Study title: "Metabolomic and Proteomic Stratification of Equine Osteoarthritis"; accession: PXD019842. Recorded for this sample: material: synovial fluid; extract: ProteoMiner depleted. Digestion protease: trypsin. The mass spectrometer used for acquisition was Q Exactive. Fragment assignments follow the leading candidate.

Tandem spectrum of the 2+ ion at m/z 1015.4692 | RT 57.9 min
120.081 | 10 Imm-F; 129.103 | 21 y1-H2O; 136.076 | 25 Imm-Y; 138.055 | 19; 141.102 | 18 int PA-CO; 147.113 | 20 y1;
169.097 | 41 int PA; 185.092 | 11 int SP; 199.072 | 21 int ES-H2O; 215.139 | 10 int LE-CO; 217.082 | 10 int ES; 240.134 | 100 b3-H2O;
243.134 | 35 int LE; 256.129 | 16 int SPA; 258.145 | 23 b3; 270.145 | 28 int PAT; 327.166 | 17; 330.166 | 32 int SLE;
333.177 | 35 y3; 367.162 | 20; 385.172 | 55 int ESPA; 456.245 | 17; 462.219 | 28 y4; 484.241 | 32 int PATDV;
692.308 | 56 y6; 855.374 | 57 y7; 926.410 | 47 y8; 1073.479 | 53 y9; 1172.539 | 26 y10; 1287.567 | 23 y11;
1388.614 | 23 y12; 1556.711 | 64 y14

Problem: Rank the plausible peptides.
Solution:
* GSLESPATDVFAYTEEGEK (confident)

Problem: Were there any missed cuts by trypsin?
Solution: Missed sites: 0.

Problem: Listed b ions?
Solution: b3.

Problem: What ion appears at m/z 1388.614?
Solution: At m/z 1388.614: y12, corresponding to the last 12 residues (TDVFAYTEEGEK), charge 1+.

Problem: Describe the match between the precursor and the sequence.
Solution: theoretical_mz=1015.4655; error=+3.7 ppm.